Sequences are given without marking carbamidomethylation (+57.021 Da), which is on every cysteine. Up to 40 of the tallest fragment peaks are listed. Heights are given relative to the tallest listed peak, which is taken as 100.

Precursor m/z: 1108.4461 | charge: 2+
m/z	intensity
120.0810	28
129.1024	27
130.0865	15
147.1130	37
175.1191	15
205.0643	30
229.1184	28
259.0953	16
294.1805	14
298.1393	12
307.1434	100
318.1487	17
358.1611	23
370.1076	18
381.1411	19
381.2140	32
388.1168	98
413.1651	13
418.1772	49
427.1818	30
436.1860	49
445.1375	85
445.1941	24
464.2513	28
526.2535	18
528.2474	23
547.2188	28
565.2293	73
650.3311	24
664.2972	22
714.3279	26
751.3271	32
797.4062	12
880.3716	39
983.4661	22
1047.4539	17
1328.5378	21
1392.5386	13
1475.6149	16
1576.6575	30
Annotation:
y1	147.1130
y2	294.1805
y3	381.2140
y4	528.2474
y5	714.3279
y8	1047.4539
y11	1392.5386
b2	259.0953
y1-H2O	129.1024
y1-NH3	130.0865
y4-CH4SO	464.2513
y5-CH4SO	650.3311
y8-CH4SO	983.4661
y11-CH4SO	1328.5378
y12-CH4SO	1475.6149
y13-CH4SO	1576.6575
b3-H2O	388.1168
b4-H2O	445.1375
internal-M[Oxidation]GL	318.1487
immonium F	120.0810
Proposed sequence: EEM[Oxidation]GLTFDDDGEFWM[Oxidation]SFK
How sure: 90%
Competing matches: nothing close
PTMs: oxidation on M3 and oxidation on M15
Formula: C98H134N20O35S2
Calculated mass: 2214.8762 Da
Mass error: +0.7 ppm
Intensity explained: 48%
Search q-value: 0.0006

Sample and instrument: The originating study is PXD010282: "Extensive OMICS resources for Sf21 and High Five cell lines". The study covers Spodoptera frugiperda and Trichoplusia ni. Recorded for this sample: strain: Sf21; material: cells; extract: tryptic peptides, high pH reversed-phase prefractionated; method: MaxQuant Andromeda peak list, HCD FTMS. The protein sample was treated with trypsin for digestion. Where isotope peaks gave a fragment's charge, it was converted to its singly charged m/z.